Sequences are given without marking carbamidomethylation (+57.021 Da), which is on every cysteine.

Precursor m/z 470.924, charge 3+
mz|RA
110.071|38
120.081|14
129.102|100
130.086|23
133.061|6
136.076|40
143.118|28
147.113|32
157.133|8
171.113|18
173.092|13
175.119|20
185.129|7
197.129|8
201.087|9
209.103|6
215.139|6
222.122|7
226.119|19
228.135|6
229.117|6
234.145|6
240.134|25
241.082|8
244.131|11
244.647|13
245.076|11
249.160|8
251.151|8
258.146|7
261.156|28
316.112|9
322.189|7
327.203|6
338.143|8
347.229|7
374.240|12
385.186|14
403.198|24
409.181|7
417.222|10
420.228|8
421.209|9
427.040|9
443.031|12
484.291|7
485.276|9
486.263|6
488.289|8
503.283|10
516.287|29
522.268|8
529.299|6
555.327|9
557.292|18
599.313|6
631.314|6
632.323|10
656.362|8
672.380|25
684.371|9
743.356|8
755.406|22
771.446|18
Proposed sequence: KLDEAVAEAHLSK
Estimated probability: 0.98
Mods: none; Chemical formula: C61H103N17O21; Calculated monoisotopic mass: 1409.7514 Da; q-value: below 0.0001; Protein: Adenosylhomocysteinase (AHCY, G1SVH0); Residues: 493-505; Taxon: Oryctolagus cuniculus; Stretches of unproven order: K1-E4
Fragment ions:
y1 147.113
y2 234.145
y3 347.229
y4 484.291
y5 555.327
y6 684.371
y7 755.406
b4 486.263
b5 557.292
b6 656.362
y1-H2O 129.102
y1-NH3 130.086
a5 529.299
int DEA 316.112
int AHL 322.189
int AEAH 409.181
immonium H 110.071
Likely also present: AVVGVVAGGGR (2+), giving b2 171.113, y1 175.119, b4 327.203, y5 417.222, y6 516.287, y8 672.380, y9 771.446

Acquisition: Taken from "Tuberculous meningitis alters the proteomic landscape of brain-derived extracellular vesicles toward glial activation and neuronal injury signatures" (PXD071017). The specimen is from Oryctolagus cuniculus. Digest: trypsin. MS instrument: Orbitrap Exploris 240.